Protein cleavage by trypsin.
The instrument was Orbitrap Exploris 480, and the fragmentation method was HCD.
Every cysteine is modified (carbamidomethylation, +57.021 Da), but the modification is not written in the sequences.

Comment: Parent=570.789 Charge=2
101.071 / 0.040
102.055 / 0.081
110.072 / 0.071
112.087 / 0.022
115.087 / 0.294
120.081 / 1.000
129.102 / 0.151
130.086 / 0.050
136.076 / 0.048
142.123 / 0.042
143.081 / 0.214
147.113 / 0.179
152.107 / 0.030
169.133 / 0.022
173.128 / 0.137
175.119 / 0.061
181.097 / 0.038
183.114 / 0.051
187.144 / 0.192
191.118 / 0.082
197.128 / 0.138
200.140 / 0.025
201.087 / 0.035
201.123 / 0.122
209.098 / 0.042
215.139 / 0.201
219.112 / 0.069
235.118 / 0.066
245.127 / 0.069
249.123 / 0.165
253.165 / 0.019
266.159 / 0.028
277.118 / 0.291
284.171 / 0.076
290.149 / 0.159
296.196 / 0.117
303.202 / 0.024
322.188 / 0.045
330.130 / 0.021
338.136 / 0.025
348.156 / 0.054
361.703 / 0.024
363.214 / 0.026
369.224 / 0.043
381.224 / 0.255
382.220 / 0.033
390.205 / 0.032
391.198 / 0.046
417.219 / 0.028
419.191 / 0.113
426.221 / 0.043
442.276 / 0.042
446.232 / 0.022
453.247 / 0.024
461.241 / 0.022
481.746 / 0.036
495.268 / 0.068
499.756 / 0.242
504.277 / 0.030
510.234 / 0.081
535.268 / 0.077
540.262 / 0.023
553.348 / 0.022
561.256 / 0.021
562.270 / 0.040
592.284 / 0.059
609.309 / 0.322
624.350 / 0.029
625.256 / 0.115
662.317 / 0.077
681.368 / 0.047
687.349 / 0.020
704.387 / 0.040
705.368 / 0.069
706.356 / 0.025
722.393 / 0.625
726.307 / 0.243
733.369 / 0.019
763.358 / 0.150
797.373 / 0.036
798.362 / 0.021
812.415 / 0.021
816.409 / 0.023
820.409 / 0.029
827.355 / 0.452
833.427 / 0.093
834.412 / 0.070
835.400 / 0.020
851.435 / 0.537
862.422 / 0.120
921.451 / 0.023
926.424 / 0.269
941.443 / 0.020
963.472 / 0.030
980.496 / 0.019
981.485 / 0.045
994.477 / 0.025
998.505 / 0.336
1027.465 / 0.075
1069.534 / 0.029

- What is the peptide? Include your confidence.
  AAFELNNPHK
Reliability: fairly confident

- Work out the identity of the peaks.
  102.06 (imm E) | 110.07 (imm H) | 115.09 (a2) | 120.08 (imm F) | 129.10 (y1-18) | 130.09 (y1-17) | 143.08 (b2) | 147.11 (y1) | 191.12 (AF-28 internal) | 219.11 (AF internal) | 235.12 (PH internal) | 249.12 (FE-28 internal) | 266.16 (y2-18) | 277.12 (FE internal) | 284.17 (y2) | 290.15 (b3) | 348.16 (AFE internal) | 361.70 (y6^2) | 363.21 (y3-18) | 381.22 (y3) | 391.20 (a4) | 417.22 (y7-18^2) | 419.19 (b4) | 426.22 (y7^2) | 461.24 (AFEL internal) | 495.27 (y4) | 499.76 (y8^2) | 592.28 (y5-17) | 609.31 (y5) | 705.37 (y6-17) | 722.39 (y6) | 833.43 (y7-18) | 834.41 (y7-17) | 851.44 (y7) | 980.50 (y8-18) | 981.49 (y8-17) | 994.48 (b9) | 998.51 (y8) | 1069.53 (y9)
Likely also present: LTVTTDSM[Oxidation]TR (2+, m/z 570.78): 175.12 (y1) | 215.14 (b2) | 510.23 (y4) | 625.26 (y5) | 726.31 (y6) | 827.36 (y7) | 926.42 (y8) | 1027.47 (y9)